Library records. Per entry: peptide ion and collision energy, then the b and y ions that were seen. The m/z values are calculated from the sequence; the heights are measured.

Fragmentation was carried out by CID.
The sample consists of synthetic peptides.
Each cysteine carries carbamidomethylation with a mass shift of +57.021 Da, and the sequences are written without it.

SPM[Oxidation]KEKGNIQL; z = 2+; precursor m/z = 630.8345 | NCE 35
mz=260.160; I=21; annotation=y2 | mz=373.245; I=8; annotation=y3 | mz=460.222; I=21; annotation=b4 | mz=465.274; I=12; annotation=y8++ | mz=487.287; I=8; annotation=y4 | mz=501.258; I=25; annotation=b9++ | mz=538.792; I=75; annotation=y9++ | mz=544.309; I=8; annotation=y5
mz=565.287; I=100; annotation=b10++ | mz=587.318; I=21; annotation=y10++ | mz=589.265; I=42; annotation=b5 | mz=672.404; I=25; annotation=y6 | mz=717.360; I=21; annotation=b6 | mz=774.381; I=4; annotation=b7 | mz=801.446; I=29; annotation=y7 | mz=888.424; I=12; annotation=b8
mz=929.541; I=38; annotation=y8 | mz=1001.508; I=54; annotation=b9 | mz=1076.577; I=8; annotation=y9

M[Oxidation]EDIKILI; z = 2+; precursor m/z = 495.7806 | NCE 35
mz=245.186; I=19; annotation=y2 | mz=277.085; I=14; annotation=b2 | mz=358.270; I=3; annotation=y3 | mz=373.691; I=12; annotation=b6++ | mz=392.112; I=15; annotation=b3 | mz=430.233; I=81; annotation=b7++ | mz=486.365; I=46; annotation=y4 | mz=505.196; I=15; annotation=b4
mz=599.449; I=16; annotation=y5 | mz=633.291; I=7; annotation=b5 | mz=714.476; I=35; annotation=y6 | mz=746.375; I=50; annotation=b6 | mz=843.519; I=3; annotation=y7 | mz=859.459; I=100; annotation=b7

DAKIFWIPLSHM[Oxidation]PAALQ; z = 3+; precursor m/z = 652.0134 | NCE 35
mz=260.160; I=3; annotation=y2 | mz=331.198; I=1; annotation=y3 | mz=437.745; I=6; annotation=b7++ | mz=486.271; I=2; annotation=b8++ | mz=499.287; I=1; annotation=y5 | mz=540.779; I=11; annotation=y10++ | mz=542.813; I=3; annotation=b9++ | mz=575.319; I=1; annotation=b5
mz=586.329; I=2; annotation=b10++ | mz=597.321; I=2; annotation=y11++ | mz=728.376; I=6; annotation=b12++ | mz=761.398; I=5; annotation=b6 | mz=783.382; I=2; annotation=y7 | mz=812.421; I=29; annotation=b14++ | mz=820.437; I=3; annotation=y14++ | mz=847.940; I=83; annotation=b15++
mz=870.414; I=1; annotation=y8 | mz=874.482; I=13; annotation=b7 | mz=904.482; I=100; annotation=b16++ | mz=1080.551; I=2; annotation=y10

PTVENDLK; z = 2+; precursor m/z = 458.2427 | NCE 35
mz=147.113; I=6; annotation=y1 | mz=199.108; I=16; annotation=b2 | mz=260.197; I=74; annotation=y2 | mz=298.176; I=3; annotation=b3 | mz=359.193; I=2; annotation=y6++ | mz=375.224; I=2; annotation=y3 | mz=409.716; I=3; annotation=y7++ | mz=427.219; I=9; annotation=b4
mz=489.267; I=9; annotation=y4 | mz=541.262; I=3; annotation=b5 | mz=618.309; I=25; annotation=y5 | mz=656.289; I=100; annotation=b6 | mz=717.378; I=73; annotation=y6 | mz=769.373; I=4; annotation=b7 | mz=818.425; I=33; annotation=y7

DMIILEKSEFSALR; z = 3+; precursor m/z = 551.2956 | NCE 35
mz=175.119; I=2; annotation=y1 | mz=223.640; I=1; annotation=y4++ | mz=247.075; I=18; annotation=b2 | mz=288.203; I=3; annotation=y2 | mz=297.174; I=8; annotation=y5++ | mz=359.240; I=7; annotation=y3 | mz=360.159; I=20; annotation=b3 | mz=361.695; I=2; annotation=y6++
mz=405.211; I=1; annotation=y7++ | mz=446.272; I=12; annotation=y4 | mz=465.752; I=5; annotation=b8++ | mz=469.259; I=14; annotation=y8++ | mz=473.243; I=12; annotation=b4 | mz=530.273; I=21; annotation=b9++ | mz=533.780; I=23; annotation=y9++ | mz=586.327; I=5; annotation=b5
mz=590.322; I=48; annotation=y10++ | mz=593.341; I=17; annotation=y5 | mz=603.807; I=5; annotation=b10++ | mz=647.323; I=100; annotation=b11++ | mz=703.406; I=56; annotation=y12++ | mz=715.370; I=31; annotation=b6 | mz=722.383; I=2; annotation=y6 | mz=739.384; I=2; annotation=b13++
mz=768.926; I=2; annotation=y13++ | mz=809.415; I=2; annotation=y7 | mz=843.464; I=1; annotation=b7 | mz=930.496; I=1; annotation=b8 | mz=1059.539; I=4; annotation=b9